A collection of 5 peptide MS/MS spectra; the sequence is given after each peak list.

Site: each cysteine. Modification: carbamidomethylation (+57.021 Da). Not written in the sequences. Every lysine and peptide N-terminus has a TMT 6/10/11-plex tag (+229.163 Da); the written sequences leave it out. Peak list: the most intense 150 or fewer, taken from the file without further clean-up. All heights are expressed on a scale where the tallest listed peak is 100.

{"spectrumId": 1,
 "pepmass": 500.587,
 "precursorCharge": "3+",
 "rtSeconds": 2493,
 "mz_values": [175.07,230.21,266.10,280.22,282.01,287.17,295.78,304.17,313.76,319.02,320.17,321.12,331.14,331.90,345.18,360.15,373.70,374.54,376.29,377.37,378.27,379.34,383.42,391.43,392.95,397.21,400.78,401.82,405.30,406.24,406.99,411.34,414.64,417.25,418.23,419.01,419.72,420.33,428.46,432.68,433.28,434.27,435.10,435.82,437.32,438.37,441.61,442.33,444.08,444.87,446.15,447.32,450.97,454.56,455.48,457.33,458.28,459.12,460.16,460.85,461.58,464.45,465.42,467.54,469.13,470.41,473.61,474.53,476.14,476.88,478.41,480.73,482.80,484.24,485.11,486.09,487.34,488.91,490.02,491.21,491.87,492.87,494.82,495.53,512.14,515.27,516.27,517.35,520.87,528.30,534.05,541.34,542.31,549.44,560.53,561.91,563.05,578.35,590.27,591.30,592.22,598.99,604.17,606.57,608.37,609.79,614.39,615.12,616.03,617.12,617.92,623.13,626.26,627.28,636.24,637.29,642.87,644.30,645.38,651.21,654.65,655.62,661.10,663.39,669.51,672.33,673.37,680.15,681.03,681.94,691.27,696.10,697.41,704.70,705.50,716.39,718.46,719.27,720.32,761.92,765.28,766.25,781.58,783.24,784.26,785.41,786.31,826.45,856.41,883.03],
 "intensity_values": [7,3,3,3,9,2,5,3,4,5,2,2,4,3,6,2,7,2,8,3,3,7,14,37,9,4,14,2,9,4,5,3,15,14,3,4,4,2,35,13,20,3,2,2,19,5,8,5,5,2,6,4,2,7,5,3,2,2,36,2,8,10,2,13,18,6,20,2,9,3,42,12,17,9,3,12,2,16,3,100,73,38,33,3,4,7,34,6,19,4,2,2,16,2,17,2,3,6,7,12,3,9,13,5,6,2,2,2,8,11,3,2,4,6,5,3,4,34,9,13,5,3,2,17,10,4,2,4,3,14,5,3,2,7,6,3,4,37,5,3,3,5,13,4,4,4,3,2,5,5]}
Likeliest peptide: DDMQHQVLER
Confidence: 99%
Next best: none found
Matched intensity: 28%
Order taken from the database: none
Ion assignments: 175.07 is y1; 345.18 is b1; 391.43 is y6^2; 417.25 is y3; 418.23 is y3 13C; 428.46 is b5^2; 460.16 is b2; 494.82 is precursor-H2O^3; 516.27 is y4; 517.35 is y4 13C; 520.87 is y8^2; 542.31 is b7^2; 591.30 is b3; 592.22 is b3 13C; 598.99 is b8^2; 644.30 is y5; 645.38 is y5 13C; 663.39 is b9^2; 719.27 is b4; 720.32 is b4 13C; 856.41 is b5

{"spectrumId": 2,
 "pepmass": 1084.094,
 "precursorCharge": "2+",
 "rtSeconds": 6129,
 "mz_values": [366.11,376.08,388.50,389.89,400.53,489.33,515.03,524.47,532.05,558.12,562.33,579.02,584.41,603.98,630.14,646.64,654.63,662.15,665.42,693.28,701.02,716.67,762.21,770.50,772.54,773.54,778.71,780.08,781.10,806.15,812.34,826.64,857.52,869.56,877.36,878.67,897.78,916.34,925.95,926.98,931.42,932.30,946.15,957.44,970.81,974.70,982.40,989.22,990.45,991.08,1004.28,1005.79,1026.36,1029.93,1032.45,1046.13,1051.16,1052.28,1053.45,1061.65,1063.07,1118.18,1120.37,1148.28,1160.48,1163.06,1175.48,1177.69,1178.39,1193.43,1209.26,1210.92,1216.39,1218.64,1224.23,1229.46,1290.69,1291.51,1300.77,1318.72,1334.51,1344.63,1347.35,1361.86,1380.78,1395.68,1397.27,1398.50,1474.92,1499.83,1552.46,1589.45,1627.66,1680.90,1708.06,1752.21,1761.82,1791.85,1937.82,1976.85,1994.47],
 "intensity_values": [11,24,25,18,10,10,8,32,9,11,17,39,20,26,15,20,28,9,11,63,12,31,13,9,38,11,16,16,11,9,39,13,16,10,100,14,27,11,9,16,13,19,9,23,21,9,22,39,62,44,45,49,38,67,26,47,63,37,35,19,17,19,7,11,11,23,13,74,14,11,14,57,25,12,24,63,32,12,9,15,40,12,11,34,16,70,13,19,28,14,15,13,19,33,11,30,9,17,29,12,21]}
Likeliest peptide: WYNLAIGSTCPWLK
Confidence: 99%
Next best: none found
Matched intensity: 28%
Order taken from the database: W1-Y2, S8-T9, P11-W12
Ion assignments: 376.08 is y1; 489.33 is y2; 579.02 is b2; 665.42 is a3; 693.28 is b3; 772.54 is y4; 773.54 is y4 13C; 877.36 is b5; 932.30 is y5; 990.45 is b6; 1120.37 is y7; 1160.48 is y8-NH3; 1177.69 is y8; 1218.64 is b9-NH3; 1290.69 is y9; 1291.51 is y9 13C; 1344.63 is y10-NH3; 1361.86 is y10; 1395.68 is b10; 1474.92 is y11; 1791.85 is b13

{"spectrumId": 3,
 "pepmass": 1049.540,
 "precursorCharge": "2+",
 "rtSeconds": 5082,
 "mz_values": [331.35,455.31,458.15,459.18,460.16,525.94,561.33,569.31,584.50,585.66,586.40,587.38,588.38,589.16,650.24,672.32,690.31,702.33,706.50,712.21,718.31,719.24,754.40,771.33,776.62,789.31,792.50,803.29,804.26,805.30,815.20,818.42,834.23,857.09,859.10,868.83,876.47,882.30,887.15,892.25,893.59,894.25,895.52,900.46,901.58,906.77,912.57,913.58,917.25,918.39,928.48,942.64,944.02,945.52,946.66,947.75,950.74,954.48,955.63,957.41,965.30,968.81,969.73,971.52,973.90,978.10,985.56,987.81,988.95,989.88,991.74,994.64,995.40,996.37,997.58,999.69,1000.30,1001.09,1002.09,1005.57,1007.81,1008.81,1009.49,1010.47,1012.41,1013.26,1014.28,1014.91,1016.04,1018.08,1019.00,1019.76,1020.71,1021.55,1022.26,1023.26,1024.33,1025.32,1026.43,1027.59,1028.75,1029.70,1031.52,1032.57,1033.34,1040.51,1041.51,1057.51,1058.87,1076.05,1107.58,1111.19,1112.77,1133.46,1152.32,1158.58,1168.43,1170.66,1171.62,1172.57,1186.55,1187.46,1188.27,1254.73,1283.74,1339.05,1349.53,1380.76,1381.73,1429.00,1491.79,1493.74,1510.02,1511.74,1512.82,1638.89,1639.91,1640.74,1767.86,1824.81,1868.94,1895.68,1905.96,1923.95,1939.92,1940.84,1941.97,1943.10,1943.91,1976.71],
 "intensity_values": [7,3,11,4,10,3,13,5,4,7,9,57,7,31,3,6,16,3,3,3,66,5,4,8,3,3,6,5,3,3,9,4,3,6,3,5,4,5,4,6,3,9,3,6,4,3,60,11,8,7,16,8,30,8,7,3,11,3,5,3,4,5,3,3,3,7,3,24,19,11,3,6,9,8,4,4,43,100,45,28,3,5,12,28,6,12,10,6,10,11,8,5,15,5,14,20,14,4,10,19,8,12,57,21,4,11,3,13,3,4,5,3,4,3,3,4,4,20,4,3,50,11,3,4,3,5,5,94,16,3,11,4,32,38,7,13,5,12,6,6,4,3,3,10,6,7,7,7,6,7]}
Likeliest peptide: TEEEPLEEPLDEALVR
Confidence: 99%
Next best: none found
Matched intensity: 40%
Order taken from the database: P5-L6, P9-L10, A13-L14
Ion assignments: 331.35 is b1; 460.16 is b2; 561.33 is a3; 569.31 is y5-H2O; 587.38 is y5; 588.38 is y5 13C; 589.16 is b3; 690.31 is a4; 702.33 is y6; 718.31 is b4; 719.24 is b4 13C; 895.52 is y8-NH3; 900.46 is a6; 912.57 is y8; 913.58 is y8 13C; 928.48 is b6; 1040.51 is precursor-H2O^2; 1057.51 is b7; 1158.58 is a8; 1170.66 is y10; 1171.62 is y10 13C; 1186.55 is b8; 1187.46 is b8 13C; 1380.76 is y12; 1381.73 is y12 13C; 1491.79 is y13-H2O; 1493.74 is b11-H2O; 1510.02 is y13; 1511.74 is b11; 1512.82 is b11 13C; 1638.89 is y14; 1639.91 is y14 13C; 1640.74 is b12; 1767.86 is y15; 1824.81 is b14; 1905.96 is b15-H2O; 1923.95 is b15

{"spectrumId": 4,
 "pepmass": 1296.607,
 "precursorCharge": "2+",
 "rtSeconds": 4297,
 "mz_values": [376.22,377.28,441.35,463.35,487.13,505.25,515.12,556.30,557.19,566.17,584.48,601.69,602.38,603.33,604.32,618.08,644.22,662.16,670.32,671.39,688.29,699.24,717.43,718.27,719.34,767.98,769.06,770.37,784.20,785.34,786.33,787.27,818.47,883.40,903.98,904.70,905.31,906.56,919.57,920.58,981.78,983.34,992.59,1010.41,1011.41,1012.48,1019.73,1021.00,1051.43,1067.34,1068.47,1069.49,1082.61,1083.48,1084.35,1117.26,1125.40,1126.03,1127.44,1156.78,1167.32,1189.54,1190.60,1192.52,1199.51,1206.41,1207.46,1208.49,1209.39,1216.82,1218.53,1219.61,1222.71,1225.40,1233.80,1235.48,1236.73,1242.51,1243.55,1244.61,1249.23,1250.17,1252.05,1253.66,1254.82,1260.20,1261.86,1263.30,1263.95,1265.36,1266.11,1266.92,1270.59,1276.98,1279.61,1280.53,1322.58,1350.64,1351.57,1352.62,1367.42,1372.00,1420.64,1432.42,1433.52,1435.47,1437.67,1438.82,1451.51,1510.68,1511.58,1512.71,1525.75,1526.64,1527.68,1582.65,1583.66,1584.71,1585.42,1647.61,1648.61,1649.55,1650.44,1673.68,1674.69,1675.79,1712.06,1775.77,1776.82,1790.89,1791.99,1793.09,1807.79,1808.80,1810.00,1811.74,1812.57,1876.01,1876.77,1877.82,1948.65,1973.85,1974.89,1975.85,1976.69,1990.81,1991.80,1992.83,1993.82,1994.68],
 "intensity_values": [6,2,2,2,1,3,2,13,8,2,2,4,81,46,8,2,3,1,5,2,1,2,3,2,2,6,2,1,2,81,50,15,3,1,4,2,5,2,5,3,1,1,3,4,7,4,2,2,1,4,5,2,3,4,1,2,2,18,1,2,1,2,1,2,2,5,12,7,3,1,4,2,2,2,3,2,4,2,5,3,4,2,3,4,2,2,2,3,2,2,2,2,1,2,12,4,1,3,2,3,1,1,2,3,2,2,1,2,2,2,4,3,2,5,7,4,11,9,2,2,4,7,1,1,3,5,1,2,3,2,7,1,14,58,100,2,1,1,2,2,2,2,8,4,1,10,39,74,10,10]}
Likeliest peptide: NPDNDPQGPWCYTTDPEK
Confidence: 98%
Next best: none found
Matched intensity: 30%
Order taken from the database: N1-D3, P6-Q7, P9-W10
Ion assignments: 376.22 is y1; 377.28 is y1 13C; 505.25 is y2; 556.30 is b3; 602.38 is y3; 670.32 is b4; 671.39 is b4 13C; 717.43 is y4; 718.27 is y4 13C; 785.34 is b5; 786.33 is b5 13C; 818.47 is y5; 919.57 is y6; 920.58 is y6 13C; 992.59 is b7-H2O; 1010.41 is b7; 1082.61 is y7; 1350.64 is b10; 1351.57 is b10 13C; 1525.75 is y10; 1582.65 is y11; 1807.79 is y13; 1973.85 is b15-NH3; 1990.81 is b15

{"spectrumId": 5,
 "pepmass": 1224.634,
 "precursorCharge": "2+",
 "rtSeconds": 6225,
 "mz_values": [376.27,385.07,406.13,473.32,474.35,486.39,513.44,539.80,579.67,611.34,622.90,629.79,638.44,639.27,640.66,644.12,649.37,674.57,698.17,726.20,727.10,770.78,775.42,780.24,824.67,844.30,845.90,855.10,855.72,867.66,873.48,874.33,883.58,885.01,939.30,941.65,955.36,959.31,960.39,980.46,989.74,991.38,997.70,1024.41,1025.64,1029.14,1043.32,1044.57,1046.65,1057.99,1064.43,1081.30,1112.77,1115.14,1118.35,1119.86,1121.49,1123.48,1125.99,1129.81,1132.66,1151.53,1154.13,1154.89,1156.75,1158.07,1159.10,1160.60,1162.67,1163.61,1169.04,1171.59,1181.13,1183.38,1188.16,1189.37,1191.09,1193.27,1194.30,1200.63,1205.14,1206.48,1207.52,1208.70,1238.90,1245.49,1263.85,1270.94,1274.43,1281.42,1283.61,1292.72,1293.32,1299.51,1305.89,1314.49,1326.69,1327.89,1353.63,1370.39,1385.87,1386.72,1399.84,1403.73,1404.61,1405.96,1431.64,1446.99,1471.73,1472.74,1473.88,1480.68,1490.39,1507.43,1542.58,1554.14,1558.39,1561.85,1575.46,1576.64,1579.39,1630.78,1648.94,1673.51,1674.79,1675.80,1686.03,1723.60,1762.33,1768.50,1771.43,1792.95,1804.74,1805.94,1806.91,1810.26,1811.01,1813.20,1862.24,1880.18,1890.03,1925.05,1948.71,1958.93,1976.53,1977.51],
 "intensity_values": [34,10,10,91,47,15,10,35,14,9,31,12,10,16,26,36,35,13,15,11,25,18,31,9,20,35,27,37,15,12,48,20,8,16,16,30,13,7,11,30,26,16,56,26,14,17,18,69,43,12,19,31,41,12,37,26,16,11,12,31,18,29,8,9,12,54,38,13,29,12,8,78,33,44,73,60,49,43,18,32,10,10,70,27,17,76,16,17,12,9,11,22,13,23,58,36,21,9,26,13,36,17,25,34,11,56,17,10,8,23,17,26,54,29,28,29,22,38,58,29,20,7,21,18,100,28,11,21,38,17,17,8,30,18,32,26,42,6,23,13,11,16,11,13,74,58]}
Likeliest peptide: FFDSFGNLSSASAIMGNPK
Confidence: 99%
Next best: none found
Matched intensity: 12%
Order taken from the database: F1-F2, S4-F5, G6-N7, L8-A11, S12-I14, M15-N17
Ion assignments: 376.27 is y1; 473.32 is y2; 611.34 is a3; 639.27 is b3; 775.42 is y5; 873.48 is b5; 874.33 is b5 13C; 941.65 is y7-H2O; 1044.57 is b7; 1046.65 is y8; 1471.73 is b12-H2O; 1472.74 is b12-NH3; 1473.88 is b12-NH3 13C; 1792.95 is y16-NH3; 1925.05 is y17; 1958.93 is b17-NH3

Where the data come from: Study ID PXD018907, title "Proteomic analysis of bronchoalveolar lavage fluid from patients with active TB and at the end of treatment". The biological material was derived from Homo sapiens. Protein digestion was performed with trypsin. How were the spectra acquired? On Orbitrap Fusion Lumos, using CID. Fragment m/z values are accurate only to about 0.5.